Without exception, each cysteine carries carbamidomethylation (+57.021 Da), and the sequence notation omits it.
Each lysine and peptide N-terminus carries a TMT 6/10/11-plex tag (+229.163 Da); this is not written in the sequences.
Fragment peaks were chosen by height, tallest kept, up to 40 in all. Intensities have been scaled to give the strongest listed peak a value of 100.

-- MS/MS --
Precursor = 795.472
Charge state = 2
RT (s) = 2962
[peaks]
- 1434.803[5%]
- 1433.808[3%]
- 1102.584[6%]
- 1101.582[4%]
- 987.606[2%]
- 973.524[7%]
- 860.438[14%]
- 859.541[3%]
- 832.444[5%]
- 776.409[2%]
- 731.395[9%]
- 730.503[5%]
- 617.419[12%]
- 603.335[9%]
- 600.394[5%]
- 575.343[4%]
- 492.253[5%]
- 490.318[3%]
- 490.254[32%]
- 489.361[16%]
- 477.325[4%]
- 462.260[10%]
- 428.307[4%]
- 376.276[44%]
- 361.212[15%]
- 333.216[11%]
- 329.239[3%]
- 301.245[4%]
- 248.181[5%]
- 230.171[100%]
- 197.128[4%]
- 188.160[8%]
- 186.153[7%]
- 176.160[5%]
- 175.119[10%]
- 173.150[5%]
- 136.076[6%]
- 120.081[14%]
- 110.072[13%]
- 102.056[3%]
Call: MELQEIQLK
Confidence in the match: 0.50
Competing matches: MEIQEIQLK 0.50
The I/L forms fit the peaks equally well.
Identified fragments, assuming the first: {"102.056": "Imm-E", "230.171": "cleaved tag", "333.216": "a1", "361.212": "b1", "376.276": "y1", "462.260": "a2", "489.361": "y2", "490.254": "b2", "575.343": "a3", "600.394": "y3-NH3", "603.335": "b3", "617.419": "y3", "730.503": "y4", "731.395": "b4", "832.444": "a5", "859.541": "y5", "860.438": "b5", "973.524": "b6", "987.606": "y6", "1101.582": "b7", "1102.584": "b7 M+1"}

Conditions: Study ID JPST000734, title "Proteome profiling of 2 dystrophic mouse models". Sample: Mus musculus. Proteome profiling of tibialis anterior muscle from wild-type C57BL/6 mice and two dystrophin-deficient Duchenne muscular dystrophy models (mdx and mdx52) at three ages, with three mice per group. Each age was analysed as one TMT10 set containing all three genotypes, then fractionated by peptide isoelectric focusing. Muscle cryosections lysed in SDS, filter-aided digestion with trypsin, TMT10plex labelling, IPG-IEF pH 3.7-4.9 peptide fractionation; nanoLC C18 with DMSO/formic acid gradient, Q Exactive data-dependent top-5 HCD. Sample conditions: strain: C57BL/6 background; material: tibialis anterior muscle; health: mixed: healthy and Duchenne muscular dystrophy models; time: 80 weeks of age; multiplexed genotypes: wild type, mdx, mdx52 (3 mice each); fraction: IEF fraction 40. The proteins were cleaved with trypsin. Mass spectrometer Q Exactive, fragmentation HCD.